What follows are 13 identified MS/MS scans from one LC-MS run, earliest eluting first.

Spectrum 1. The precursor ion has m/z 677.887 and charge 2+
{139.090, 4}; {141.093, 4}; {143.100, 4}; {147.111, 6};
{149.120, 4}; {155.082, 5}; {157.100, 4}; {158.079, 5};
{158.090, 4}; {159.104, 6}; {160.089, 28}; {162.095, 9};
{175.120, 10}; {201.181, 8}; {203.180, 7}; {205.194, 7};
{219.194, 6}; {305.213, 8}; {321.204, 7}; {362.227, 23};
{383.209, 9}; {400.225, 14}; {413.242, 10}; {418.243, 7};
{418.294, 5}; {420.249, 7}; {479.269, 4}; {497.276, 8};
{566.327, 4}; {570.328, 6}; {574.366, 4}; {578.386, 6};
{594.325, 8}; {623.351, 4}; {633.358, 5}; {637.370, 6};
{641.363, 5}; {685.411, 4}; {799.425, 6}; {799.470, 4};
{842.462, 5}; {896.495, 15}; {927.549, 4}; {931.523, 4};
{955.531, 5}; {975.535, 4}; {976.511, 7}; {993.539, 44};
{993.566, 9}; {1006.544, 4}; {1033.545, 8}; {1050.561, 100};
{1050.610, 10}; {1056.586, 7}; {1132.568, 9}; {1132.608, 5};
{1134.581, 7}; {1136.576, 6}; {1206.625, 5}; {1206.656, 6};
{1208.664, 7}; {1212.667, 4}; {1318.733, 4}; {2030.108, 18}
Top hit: [iTRAQ8plex]-GPPGTAGIPGAR [very strong, 99%]
Explained intensity: 30% | Species: Mus musculus
Peak annotations: 993.54 -> y11, 362.23 -> b1, 896.50 -> y10, 400.23 -> y4, 175.12 -> y1, 383.21 -> y4-NH3, 497.28 -> y11^2+, 305.21 -> whole tag, 976.51 -> y11-NH3, 570.33 -> y6, 799.43 -> y9, 641.36 -> y7, 842.46 -> b7, 955.53 -> b8, 158.09 -> y1-NH3, 927.55 -> a8, 975.54 -> y11-H2O

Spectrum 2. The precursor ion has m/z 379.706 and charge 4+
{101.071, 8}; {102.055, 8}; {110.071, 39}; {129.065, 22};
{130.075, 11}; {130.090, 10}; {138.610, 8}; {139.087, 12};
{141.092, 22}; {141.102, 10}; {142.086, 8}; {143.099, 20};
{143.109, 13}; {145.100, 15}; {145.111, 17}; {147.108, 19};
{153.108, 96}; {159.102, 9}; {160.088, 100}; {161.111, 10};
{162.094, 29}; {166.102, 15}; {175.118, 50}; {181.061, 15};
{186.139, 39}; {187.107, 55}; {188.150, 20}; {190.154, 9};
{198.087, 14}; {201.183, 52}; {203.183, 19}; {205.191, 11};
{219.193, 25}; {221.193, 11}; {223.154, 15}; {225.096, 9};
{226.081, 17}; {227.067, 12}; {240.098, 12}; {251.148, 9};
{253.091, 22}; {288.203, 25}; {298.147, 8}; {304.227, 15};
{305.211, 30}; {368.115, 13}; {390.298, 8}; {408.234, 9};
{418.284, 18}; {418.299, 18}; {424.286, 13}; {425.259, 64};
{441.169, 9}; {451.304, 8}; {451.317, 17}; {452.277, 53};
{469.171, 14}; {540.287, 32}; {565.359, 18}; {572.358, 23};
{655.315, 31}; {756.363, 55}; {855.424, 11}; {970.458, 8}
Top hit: [iTRAQ8plex]-LQDVTDDHIR [very strong, 99%]
Explained intensity: 28% | Species: Mus musculus
Peak annotations: 425.26 -> y3, 756.36 -> y6, 175.12 -> y1, 110.07 -> imm H, 540.29 -> y4, 655.32 -> y5, 305.21 -> whole tag, 288.20 -> y2, 418.30 -> b1, 469.17 -> int TDDH, 855.42 -> y7, 408.23 -> y3-NH3, 390.30 -> a1, 101.07 -> imm Q, 970.46 -> y8

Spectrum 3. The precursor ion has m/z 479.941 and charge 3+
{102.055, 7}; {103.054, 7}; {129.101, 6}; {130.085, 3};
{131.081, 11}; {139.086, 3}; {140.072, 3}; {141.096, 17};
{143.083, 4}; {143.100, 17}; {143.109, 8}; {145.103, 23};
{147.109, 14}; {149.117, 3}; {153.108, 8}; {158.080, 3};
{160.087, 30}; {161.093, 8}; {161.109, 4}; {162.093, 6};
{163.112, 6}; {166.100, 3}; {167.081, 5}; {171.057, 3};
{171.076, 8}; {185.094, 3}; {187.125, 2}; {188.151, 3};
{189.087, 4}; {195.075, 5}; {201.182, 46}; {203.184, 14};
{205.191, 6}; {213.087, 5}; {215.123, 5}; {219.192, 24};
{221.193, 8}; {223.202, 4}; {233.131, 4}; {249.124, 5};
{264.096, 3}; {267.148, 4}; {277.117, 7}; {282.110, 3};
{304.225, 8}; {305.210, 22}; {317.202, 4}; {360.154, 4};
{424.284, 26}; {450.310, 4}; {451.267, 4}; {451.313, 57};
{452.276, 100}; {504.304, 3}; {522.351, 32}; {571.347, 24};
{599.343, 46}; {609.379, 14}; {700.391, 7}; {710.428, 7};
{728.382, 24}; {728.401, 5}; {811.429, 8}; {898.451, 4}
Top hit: [iTRAQ8plex]-FFETSAK[iTRAQ8plex] [very strong, 99%]
Explained intensity: 49%
Peak annotations: 452.28 -> b1, 451.31 -> y1, 599.34 -> b2, 522.35 -> y2, 424.28 -> a1, 571.35 -> a2, 728.38 -> b3, 305.21 -> whole tag, 609.38 -> y3, 700.39 -> a3, 710.43 -> y4, 102.06 -> imm E, 277.12 -> int FE, 898.45 -> b5-H2O

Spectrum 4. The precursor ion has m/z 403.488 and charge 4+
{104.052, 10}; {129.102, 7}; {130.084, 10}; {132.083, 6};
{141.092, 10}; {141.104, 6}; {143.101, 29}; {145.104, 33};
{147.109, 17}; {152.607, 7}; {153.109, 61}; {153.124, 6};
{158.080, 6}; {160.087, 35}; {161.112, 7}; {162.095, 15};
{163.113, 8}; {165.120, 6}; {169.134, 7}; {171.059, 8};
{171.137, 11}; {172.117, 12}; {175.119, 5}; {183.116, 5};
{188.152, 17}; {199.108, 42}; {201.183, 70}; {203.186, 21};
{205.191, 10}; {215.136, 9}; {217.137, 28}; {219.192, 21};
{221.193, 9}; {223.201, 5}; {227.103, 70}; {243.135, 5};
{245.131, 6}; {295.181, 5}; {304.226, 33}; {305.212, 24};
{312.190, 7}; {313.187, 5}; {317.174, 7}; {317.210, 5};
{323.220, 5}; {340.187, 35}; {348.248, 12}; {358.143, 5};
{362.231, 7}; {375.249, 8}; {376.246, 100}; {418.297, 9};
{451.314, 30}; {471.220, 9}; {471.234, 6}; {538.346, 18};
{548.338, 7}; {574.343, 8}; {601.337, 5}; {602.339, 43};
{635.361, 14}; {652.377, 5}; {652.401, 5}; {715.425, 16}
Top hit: [iTRAQ8plex]-APEIMLNSK[iTRAQ8plex] [very strong, 99%]
Explained intensity: 26%
Peak annotations: 376.25 -> b1, 602.34 -> b3, 451.31 -> y1, 305.21 -> whole tag, 538.35 -> y2, 715.43 -> b4, 635.36 -> y3-NH3, 348.25 -> a1, 104.05 -> imm M, 471.22 -> int PEIM, 574.34 -> a3

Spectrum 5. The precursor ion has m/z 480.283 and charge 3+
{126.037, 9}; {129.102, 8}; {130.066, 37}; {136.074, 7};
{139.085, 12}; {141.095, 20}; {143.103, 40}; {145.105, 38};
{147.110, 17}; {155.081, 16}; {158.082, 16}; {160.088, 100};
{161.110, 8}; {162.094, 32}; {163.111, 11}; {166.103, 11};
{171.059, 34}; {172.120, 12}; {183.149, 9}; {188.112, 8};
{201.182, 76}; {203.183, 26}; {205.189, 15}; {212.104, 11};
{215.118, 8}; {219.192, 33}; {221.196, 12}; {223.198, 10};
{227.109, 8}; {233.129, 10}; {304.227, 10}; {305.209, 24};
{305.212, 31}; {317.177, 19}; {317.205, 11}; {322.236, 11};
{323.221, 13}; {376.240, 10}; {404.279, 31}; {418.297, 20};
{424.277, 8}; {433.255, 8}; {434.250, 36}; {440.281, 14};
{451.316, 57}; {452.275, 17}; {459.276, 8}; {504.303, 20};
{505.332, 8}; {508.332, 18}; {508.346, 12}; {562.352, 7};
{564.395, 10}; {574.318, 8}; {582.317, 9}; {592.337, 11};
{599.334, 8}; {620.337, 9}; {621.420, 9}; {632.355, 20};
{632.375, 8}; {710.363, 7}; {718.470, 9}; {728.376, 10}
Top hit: [iTRAQ8plex]-EWTPLGK[iTRAQ8plex] [strong, 90%]
Explained intensity: 15% | Species: Mus musculus
Peak annotations: 451.32 -> y1, 434.25 -> b1, 305.21 -> whole tag, 508.35 -> y2, 592.34 -> a2, 718.47 -> y4, 621.42 -> y3, 620.34 -> b2

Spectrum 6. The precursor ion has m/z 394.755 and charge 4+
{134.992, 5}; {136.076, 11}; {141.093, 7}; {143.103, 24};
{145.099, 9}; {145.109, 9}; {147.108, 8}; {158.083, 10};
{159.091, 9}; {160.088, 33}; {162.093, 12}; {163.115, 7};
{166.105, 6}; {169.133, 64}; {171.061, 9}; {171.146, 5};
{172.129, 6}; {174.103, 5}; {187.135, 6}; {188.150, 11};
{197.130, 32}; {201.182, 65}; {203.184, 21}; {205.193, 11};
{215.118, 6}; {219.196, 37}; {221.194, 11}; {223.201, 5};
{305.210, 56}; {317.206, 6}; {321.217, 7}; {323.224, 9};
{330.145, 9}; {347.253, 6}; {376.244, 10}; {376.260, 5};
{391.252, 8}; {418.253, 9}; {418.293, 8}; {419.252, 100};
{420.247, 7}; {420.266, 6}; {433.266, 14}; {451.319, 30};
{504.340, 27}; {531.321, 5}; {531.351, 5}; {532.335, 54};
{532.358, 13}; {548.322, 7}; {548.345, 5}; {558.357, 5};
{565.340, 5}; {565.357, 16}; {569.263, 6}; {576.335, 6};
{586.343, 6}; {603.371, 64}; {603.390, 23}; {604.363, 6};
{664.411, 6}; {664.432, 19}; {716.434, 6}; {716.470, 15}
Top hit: [iTRAQ8plex]-NLAIPVVNK[iTRAQ8plex] [very strong, 99%]
Explained intensity: 34%
Peak annotations: 419.25 -> b1, 603.37 -> b3, 305.21 -> whole tag, 532.34 -> b2, 451.32 -> y1, 504.34 -> a2, 565.36 -> y2, 586.34 -> b3-NH3

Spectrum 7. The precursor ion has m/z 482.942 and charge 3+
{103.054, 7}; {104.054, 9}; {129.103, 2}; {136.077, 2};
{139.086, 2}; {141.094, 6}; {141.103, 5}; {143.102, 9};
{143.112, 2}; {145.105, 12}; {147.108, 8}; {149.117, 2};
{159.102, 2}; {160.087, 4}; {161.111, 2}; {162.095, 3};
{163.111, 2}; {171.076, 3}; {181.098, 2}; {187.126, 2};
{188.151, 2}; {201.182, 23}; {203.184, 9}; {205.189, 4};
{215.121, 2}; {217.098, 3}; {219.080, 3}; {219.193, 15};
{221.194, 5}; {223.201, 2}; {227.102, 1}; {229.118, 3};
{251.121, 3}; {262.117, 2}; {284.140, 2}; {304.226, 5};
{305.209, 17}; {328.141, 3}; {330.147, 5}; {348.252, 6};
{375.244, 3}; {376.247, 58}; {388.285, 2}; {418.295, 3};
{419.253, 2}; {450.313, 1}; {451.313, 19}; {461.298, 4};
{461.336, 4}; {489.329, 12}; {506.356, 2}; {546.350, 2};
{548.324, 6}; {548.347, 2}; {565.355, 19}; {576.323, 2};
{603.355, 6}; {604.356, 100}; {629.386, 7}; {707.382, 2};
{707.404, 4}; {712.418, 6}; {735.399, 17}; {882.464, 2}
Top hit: [iTRAQ8plex]-AIDMFNK[iTRAQ8plex] [very strong, 99%]
Explained intensity: 59%
Peak annotations: 604.36 -> b3, 376.25 -> b1, 451.31 -> y1, 565.36 -> y2, 305.21 -> whole tag, 735.40 -> b4, 489.33 -> b2, 104.05 -> imm M, 548.32 -> y2-NH3, 348.25 -> a1, 712.42 -> y3, 461.34 -> a2, 707.40 -> a4, 229.12 -> int ID, 882.46 -> b5, 262.12 -> int FN

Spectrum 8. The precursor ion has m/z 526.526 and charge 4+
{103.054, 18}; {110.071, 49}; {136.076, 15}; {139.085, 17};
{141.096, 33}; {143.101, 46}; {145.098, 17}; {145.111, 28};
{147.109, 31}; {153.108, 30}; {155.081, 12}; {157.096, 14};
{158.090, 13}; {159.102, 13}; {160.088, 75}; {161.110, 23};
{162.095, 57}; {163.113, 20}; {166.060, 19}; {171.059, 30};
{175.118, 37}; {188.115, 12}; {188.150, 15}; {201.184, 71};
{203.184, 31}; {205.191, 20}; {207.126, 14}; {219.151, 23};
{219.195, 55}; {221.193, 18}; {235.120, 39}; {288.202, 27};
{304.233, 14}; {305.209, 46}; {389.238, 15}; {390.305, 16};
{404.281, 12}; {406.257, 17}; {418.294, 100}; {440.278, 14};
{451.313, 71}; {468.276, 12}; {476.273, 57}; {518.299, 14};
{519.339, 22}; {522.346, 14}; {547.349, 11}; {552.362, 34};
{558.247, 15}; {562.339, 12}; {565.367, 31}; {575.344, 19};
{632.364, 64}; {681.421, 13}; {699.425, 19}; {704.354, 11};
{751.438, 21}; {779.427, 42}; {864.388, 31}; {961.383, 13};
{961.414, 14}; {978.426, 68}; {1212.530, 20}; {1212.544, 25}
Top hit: [iTRAQ8plex]-IFVGGIPHNC[Carbamidomethyl]GETELR [very strong, 99%]
Explained intensity: 28% | Species: Mus musculus
Peak annotations: 418.29 -> b1, 978.43 -> y8, 110.07 -> imm H, 305.21 -> whole tag, 175.12 -> y1, 864.39 -> y7, 565.37 -> b2, 288.20 -> y2, 1212.54 -> y10, 390.31 -> a1, 558.25 -> y9^2+, 518.30 -> y4, 961.41 -> y8-NH3, 158.09 -> y1-NH3, 547.35 -> b2-H2O, 704.35 -> y6

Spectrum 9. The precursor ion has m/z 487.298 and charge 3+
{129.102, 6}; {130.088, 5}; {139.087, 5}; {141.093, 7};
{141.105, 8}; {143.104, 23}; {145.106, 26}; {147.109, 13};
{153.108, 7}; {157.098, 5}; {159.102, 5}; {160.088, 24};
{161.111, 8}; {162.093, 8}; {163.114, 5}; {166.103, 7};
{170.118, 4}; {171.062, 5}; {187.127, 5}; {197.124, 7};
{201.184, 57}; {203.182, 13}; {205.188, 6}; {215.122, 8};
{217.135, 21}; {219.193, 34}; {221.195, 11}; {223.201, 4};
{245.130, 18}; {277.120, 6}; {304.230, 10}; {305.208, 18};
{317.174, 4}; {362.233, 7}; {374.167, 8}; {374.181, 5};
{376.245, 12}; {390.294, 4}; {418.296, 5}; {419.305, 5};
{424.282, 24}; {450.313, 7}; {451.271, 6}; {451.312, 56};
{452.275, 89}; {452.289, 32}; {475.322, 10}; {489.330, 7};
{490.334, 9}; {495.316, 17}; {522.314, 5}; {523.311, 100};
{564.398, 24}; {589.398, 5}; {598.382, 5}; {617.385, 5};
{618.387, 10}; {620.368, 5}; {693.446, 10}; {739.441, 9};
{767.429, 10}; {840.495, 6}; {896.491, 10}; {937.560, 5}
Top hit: [iTRAQ8plex]-FAPFEIK[iTRAQ8plex] [strong, 90%]
Explained intensity: 43% | Species: Mus musculus
Peak annotations: 523.31 -> b2, 452.28 -> b1, 451.31 -> y1, 424.28 -> a1, 564.40 -> y2, 305.21 -> whole tag, 495.32 -> a2, 767.43 -> b4, 693.45 -> y3, 896.49 -> b5, 739.44 -> a4, 374.17 -> int PFE, 840.50 -> y4, 620.37 -> b3, 937.56 -> y5

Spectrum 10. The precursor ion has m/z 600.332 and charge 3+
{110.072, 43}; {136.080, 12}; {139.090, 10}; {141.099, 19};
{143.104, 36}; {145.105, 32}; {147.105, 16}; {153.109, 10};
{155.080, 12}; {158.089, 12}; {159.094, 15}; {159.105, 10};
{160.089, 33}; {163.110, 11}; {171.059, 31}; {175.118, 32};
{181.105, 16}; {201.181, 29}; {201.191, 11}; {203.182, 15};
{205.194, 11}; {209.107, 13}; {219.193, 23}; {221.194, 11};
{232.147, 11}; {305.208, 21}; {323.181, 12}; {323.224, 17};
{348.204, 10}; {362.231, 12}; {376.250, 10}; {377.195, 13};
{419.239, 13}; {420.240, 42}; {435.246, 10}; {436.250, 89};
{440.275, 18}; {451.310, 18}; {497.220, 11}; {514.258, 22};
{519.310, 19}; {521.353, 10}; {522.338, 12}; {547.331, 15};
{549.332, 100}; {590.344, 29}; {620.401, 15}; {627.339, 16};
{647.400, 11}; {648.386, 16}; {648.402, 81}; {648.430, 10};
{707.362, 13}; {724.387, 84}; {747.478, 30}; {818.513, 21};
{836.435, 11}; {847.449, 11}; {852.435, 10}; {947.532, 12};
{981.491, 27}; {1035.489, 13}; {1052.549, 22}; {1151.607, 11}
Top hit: [iTRAQ8plex]-MLVVAEQPLHAMR [very strong, 99%]
Explained intensity: 49% | Species: Mus musculus
Peak annotations: 549.33 -> b2, 436.25 -> b1, 724.39 -> y6, 648.40 -> b3, 110.07 -> imm H, 175.12 -> y1, 747.48 -> b4, 981.49 -> y8, 1052.55 -> y9, 514.26 -> y4, 818.51 -> b5, 627.34 -> y5, 620.40 -> a3, 1035.49 -> y9-NH3, 377.20 -> y3, 419.24 -> int PLHA, 707.36 -> y6-NH3, 497.22 -> y4-NH3, 1151.61 -> y10, 348.20 -> int PLH, 852.44 -> y7

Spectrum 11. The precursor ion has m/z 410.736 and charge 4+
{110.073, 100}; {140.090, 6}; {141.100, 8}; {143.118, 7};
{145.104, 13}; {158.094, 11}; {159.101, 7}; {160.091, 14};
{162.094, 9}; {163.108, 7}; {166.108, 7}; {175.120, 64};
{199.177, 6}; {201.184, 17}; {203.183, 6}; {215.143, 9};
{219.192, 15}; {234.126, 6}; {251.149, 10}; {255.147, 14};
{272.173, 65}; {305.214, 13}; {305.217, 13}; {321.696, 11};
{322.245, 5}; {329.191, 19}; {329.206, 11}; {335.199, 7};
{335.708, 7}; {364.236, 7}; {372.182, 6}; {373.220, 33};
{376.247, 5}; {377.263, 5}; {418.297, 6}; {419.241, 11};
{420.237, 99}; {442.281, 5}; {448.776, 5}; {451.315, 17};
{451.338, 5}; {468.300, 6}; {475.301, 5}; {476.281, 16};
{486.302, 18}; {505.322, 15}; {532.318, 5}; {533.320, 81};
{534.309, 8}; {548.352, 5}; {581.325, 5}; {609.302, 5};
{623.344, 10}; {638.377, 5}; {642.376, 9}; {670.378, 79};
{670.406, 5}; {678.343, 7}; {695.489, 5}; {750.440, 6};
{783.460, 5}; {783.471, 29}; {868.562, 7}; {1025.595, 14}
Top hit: [iTRAQ8plex]-DLHLLEEITPR [very strong, 99%]
Explained intensity: 65% | Species: Mus musculus
Peak annotations: 110.07 -> imm H, 420.24 -> b1, 533.32 -> b2, 670.38 -> b3, 272.17 -> y2, 175.12 -> y1, 373.22 -> y3, 783.47 -> b4, 486.30 -> y4, 505.32 -> a2, 1025.60 -> b6, 255.15 -> y2-NH3, 305.21 -> whole tag, 158.09 -> y1-NH3, 251.15 -> int LH, 642.38 -> a3, 364.24 -> int LHL, 468.30 -> y4-H2O, 448.78 -> b5^2+

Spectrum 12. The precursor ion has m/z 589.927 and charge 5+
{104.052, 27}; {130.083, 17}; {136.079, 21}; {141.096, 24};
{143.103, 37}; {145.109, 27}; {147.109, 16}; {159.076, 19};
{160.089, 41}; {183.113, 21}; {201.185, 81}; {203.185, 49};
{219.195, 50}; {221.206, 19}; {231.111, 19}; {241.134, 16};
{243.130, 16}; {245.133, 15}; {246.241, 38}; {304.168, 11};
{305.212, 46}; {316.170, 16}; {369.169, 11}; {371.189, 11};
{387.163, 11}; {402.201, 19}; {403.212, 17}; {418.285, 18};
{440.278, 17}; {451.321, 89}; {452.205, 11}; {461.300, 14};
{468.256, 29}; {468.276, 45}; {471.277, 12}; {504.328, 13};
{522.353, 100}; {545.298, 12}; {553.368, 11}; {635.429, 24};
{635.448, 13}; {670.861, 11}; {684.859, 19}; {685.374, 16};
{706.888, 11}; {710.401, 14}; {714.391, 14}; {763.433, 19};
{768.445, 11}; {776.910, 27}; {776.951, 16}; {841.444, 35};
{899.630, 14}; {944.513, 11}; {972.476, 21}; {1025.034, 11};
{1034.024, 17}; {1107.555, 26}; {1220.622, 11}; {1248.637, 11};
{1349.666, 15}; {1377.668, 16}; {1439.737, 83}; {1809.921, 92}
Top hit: [iTRAQ8plex]-YLEEERPFAIEQVTGMLLAK[iTRAQ8plex] [very strong, 99%]
Explained intensity: 42% | Species: Mus musculus
Peak annotations: 522.35 -> y2, 1809.92 -> b12, 451.32 -> y1, 1439.74 -> b9, 305.21 -> whole tag, 468.28 -> b1, 841.44 -> b11^2+, 776.91 -> b10^2+, 104.05 -> imm M, 1107.56 -> b6-NH3, 684.86 -> b8^2+, 440.28 -> y5^2+, 1034.02 -> b15^2+, 710.40 -> b3, 635.45 -> y3, 1025.03 -> b15-H2O^2+, 371.19 -> int IEQ, 553.37 -> a2

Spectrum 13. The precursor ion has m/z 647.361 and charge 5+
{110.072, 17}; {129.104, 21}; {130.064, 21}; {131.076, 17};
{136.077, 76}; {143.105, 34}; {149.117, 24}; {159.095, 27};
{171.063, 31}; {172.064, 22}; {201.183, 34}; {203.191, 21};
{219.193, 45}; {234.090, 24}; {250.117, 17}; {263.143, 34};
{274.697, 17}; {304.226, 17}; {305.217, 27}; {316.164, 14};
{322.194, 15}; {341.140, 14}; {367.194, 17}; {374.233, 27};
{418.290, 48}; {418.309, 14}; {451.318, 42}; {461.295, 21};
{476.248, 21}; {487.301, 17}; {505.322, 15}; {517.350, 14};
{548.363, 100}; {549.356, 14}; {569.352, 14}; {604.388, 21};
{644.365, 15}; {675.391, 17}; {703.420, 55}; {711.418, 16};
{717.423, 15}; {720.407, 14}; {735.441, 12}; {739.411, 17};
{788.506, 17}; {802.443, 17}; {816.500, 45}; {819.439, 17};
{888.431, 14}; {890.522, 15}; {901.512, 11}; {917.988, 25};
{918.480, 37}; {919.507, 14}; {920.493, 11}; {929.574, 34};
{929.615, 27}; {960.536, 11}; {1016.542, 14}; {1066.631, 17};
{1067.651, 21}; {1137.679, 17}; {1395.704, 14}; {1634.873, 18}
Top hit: [iTRAQ8plex]-LVEGILHAPDAGWGNLVYVVNYPK[iTRAQ8plex] [strong, 90%]
Explained intensity: 42% | Species: Mus musculus
Peak annotations: 548.36 -> y2, 136.08 -> imm Y, 703.42 -> b4, 418.29 -> b1, 816.50 -> b5, 451.32 -> y1, 929.57 -> b6, 159.10 -> imm W, 917.99 -> b15^2+, 476.25 -> int YVVN, 788.51 -> a5, 110.07 -> imm H, 675.39 -> b10^2+, 739.41 -> b12^2+, 1066.63 -> b7, 1137.68 -> b8, 711.42 -> y3, 569.35 -> b8^2+, 341.14 -> int PDAG, 517.35 -> b2

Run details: This sample is of Mus musculus origin. An isogenic pair of normal and Ras-transformed NIH-3T3 mouse fibroblasts was used to test how three chemically different Hsp90 inhibitors (geldanamycin, PU-H71, pochoxime A) change the proteome, and whether transformed cells are more sensitive. Cells were treated at IC25 doses or with DMSO for 24 h, and the eight conditions were multiplexed with iTRAQ 8-plex in three biological experiments, each fractionated before LC-MS/MS. Sample conditions: material: cultured fibroblast cells; time: 24 h treatment; medium: DMEM with 10% fetal bovine serum; mixed in run: normal NIH-3T3 and Ras-transformed NIH-3T3 cells treated with vehicle (DMSO), geldanamycin, PU-H71 or pochoxime A. Proteolysis: trypsin. Source instrument: TripleTOF 5600.